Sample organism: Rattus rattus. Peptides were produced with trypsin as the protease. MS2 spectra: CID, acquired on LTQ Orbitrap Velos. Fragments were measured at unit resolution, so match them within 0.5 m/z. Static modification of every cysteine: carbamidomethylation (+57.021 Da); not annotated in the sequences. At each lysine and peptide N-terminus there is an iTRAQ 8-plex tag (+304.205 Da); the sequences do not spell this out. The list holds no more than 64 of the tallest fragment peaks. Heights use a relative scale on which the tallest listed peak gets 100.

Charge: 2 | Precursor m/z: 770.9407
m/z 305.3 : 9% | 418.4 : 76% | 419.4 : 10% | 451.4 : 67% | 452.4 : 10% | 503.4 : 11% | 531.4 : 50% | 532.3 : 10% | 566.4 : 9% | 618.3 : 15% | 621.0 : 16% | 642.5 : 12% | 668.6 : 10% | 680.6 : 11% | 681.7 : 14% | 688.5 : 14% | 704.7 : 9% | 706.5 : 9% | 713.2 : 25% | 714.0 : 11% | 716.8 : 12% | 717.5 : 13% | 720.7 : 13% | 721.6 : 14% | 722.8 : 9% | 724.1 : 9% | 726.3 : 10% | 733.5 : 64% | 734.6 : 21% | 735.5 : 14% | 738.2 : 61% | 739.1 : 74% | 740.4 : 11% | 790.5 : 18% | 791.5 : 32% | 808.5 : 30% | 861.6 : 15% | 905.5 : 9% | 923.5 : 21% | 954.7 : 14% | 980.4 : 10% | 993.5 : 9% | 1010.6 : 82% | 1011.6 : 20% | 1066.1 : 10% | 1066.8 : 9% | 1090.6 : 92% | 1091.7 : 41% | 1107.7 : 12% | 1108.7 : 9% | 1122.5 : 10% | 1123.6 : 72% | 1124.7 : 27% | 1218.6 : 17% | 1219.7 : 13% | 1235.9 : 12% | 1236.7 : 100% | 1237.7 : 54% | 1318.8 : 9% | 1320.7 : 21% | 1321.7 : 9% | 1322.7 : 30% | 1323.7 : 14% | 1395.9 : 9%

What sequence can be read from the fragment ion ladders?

The 2+ precursor ion, m/z 770.9407, has neutral mass 1539.867 Da.

y ladder from the C-terminus, baseline water + proton = 19.018:
y1 451.4: +432.4 = K(+304.21)
y2 566.4: +115.0 = D
y3 680.6: +114.2 = N
y4 808.5: +127.9 = Q
y5 923.5: +115.0 = D
y6 1010.6: +87.1 = S
y7 1123.6: +113.0 = L/I
The whole peptide (MH+) lies 417.3 above the last y ion, matching L/I with the terminal +304.21

b ladder, read from the N-terminal end, beginning with a proton (1.007):
b1 418.4: +417.4 = L/I with the terminal +304.21
b2 531.4: +113.0 = L/I
b3 618.3: +86.9 = S
b4 733.5: +115.2 = D
b5 861.6: +128.1 = Q
b7 1090.6: +229.0 = a gap consistent with D + N, or Q + T
Gap from the last b ion to MH+ - H2O: 432.3 = K(+304.21)

Calculated mass 1539.872 Da; matched peptide LISDQNDK. The ladders do not distinguish L from I.

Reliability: 99%
Marked peaks: 418.4 b1 | 419.4 b1 isotope | 451.4 y1 | 452.4 y1 isotope | 503.4 a2 | 531.4 b2 | 532.3 b2 isotope | 566.4 y2 | 618.3 b3 | 680.6 y3 | 733.5 b4 | 734.6 b4 isotope | 790.5 y4-H2O | 791.5 y4-NH3 | 808.5 y4 | 861.6 b5 | 905.5 y5-H2O | 923.5 y5 | 993.5 y6-NH3 | 1010.6 y6 | 1011.6 y6 isotope | 1090.6 b7 | 1091.7 b7 isotope | 1123.6 y7 | 1124.7 y7 isotope